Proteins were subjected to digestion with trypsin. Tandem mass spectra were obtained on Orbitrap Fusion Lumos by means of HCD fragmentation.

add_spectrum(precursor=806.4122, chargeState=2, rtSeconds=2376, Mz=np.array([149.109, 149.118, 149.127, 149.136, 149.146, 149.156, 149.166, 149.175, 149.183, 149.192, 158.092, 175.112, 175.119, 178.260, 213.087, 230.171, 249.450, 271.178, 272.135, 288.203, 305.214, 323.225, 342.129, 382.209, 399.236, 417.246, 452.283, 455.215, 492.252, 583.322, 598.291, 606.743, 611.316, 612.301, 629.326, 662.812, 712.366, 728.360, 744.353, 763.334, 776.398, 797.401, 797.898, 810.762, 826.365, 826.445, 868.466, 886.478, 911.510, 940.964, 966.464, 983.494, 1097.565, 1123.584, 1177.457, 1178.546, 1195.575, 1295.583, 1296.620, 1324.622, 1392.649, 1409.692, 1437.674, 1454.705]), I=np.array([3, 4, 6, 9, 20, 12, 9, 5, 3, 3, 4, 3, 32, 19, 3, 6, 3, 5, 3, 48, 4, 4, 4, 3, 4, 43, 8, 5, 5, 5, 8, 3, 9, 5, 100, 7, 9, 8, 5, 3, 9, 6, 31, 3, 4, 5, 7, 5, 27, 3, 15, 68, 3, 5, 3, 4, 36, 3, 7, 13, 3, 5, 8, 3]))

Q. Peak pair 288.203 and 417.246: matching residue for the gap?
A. Taking the difference yields 129.043, in agreement with glutamate (E), residue mass 129.043.

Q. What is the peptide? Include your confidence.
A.
1. (tmtpro)-FMERDPDELR (prob. 99%)

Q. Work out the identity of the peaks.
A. 158.092: y1-NH3+; 175.119: y1+; 213.087: int. DP; 271.178: y2-NH3+; 272.135: int. RD; 288.203: y2+; 305.214: intact tag; 342.129: int. PDE; 399.236: y3-H2O+; 417.246: y3+; 452.283: b1+; 455.215: int. PDEL; 492.252: b5++; 583.322: b2+; 598.291: b7++; 611.316: y5-H2O+; 612.301: y5-NH3+; 629.326: y5+; 662.812: b8++; 712.366: b3+; 744.353: y6+; 797.401: p-H2O++; 797.898: p-NH3++; 868.466: b4+; 966.464: b5-NH3+; 983.494: b5+; 1178.546: b7-NH3+; 1195.575: b7+; 1296.620: a8+; 1324.622: b8+

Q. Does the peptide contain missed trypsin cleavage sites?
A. It contains 1, located after R4.

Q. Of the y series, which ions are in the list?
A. y1, y2, y3, y5 and y6.

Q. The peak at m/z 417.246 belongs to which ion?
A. m/z 417.246 represents y3+, namely the last 3 residues (ELR), charge 1+.

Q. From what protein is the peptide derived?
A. Ubiquitin carboxyl-terminal hydrolase isozyme L3 (Uchl3, Q9JKB1), residues 212 to 221; it is shared, with other genes numbering 1.